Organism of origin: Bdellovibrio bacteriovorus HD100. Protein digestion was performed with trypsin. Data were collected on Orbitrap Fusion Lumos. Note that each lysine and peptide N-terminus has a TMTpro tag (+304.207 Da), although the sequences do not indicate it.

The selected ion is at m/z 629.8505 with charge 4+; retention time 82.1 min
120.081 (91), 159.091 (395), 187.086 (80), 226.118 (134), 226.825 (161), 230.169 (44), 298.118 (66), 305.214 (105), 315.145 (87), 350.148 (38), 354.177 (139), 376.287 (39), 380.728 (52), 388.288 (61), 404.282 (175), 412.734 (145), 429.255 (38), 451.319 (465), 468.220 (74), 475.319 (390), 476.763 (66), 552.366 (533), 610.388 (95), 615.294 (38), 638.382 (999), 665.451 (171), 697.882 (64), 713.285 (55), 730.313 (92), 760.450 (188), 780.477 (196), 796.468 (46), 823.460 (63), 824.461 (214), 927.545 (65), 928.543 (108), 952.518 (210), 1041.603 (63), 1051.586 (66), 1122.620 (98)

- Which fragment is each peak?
  451.319: y1 +K, 552.366: y2 +T, 665.451: y3 +L, 780.477: y4 +D, 927.545: y5 +F, 697.882: y9^2, 404.282: b1 +V, 475.319: b2 +A, 638.382: b3 +Y, 824.461: b4 +W, 952.518: b5 +Q, 1051.586: b6 +V, 1122.620: b7 +A, 376.287: a1, 610.388: a3, 796.468: a4, 226.118: int. PQ, 315.145: int. WQ, 350.148: int. YW, 354.177: int. PQQ, 468.220: int. PQQN, 730.313: int. PQQNFD, 120.081: immonium F, 159.091: immonium W, 305.214: cleaved tag

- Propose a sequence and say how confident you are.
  {"VAYWQVAPQQNFDLTK": "confident"}

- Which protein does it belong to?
  Thiol:disulfide interchange protein dsbA (dsbA, Q6MLA8), residues 207 to 222.

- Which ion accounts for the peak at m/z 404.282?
  Peak m/z 404.282 -> b1: the first residue (V), charge 1+.

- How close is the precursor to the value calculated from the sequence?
  m/z (calc) = 629.8503; error = +0.3 ppm.